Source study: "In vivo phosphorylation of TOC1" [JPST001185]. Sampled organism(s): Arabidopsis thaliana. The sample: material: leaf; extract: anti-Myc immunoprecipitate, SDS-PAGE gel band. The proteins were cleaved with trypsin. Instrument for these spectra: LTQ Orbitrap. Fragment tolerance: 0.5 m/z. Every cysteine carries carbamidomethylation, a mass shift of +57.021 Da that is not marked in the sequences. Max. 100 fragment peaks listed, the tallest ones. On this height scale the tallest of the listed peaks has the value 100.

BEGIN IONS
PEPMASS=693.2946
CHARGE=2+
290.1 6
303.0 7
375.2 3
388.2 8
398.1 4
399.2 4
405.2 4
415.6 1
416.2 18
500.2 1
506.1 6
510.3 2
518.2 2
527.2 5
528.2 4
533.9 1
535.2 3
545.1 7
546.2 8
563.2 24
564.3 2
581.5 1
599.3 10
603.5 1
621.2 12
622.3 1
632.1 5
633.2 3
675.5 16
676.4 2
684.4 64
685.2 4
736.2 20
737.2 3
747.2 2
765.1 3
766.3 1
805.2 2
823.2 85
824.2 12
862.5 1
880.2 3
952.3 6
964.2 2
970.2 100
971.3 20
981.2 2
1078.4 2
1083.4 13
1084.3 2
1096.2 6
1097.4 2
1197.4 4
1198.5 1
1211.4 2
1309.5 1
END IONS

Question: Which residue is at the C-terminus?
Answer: Arginine, i.e. R.

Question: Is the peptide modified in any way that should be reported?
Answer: No modification to report.

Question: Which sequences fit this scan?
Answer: STNLFSDDTDDR (prob. 0.99)

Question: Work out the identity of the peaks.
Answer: 290.1 (y2), 405.2 (y3), 506.1 (y4), 621.2 (y5), 736.2 (y6), 823.2 (y7), 970.2 (y8), 1083.4 (y9), 1197.4 (y10), 599.3 (y10(2+)), 303.0 (b3), 416.2 (b4), 563.2 (b5), 880.2 (b8), 1211.4 (b11), 805.2 (y7-H2O), 952.3 (y8-H2O), 398.1 (b4-H2O), 545.1 (b5-H2O), 546.2 (b5-NH3), 747.2 (b7-H2O), 1078.4 (b10-H2O), 388.2 (a4), 535.2 (a5), 684.4 (p-H2O(2+)), 564.3 (b5 isotope), 824.2 (y7 isotope), 971.3 (y8 isotope), 1084.3 (y9 isotope), 1198.5 (y10 isotope)

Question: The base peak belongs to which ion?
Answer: The peak at m/z 970.2 is y8: the last 8 residues (FSDDTDDR), charge 1+.